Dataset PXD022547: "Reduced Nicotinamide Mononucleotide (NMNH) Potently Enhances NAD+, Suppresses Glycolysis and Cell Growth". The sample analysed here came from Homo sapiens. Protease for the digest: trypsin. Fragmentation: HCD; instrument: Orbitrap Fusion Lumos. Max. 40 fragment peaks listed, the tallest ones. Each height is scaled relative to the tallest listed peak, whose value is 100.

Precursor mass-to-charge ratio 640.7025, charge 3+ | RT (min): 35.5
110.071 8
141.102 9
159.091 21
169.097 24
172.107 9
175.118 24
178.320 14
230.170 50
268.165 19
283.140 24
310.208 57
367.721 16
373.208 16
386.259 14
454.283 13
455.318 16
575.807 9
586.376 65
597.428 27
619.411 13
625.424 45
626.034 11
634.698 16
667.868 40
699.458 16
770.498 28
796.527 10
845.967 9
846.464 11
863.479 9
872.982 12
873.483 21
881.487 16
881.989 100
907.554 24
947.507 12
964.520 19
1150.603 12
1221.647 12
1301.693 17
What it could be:
- IK[+229.1629]DIAWTEDSK[+229.1629]R 0.99
Mods: a TMT 6/10/11-plex tag on K2 and a TMT 6/10/11-plex tag on K11
Chemical formula: C80[13C]8H144N20[15N]2O25
Error: -1.3 ppm
Matched intensity: 51%
Backbone bonds with an ion: 8 of 11
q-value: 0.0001
From protein: WD repeat-containing protein 1 (WDR1, O75083)
Protein positions: 105-116
Taxon: Homo sapiens
Precursor neutral mass: 1919.086 Da
Order not fixed by the main ion series: I1-D3, S10-K11
Interpreted peaks:
| m/z | ion |
|---|---|
| 175.12 | y1 |
| 619.41 | y3 |
| 310.21 | y3²⁺ |
| 367.72 | y4²⁺ |
| 863.48 | y5 |
| 964.52 | y6 |
| 1150.60 | y7 |
| 575.81 | y7²⁺ |
| 1221.65 | y8 |
| 667.87 | y9²⁺ |
| 586.38 | b3 |
| 699.46 | b4 |
| 770.50 | b5 |
| 1301.69 | b9 |
| 873.48 | b11²⁺ |
| 947.51 | y6-NH3 |
| 634.70 | prec-H2O³⁺ |
| 159.09 | W immonium |
| 230.17 | intact tag |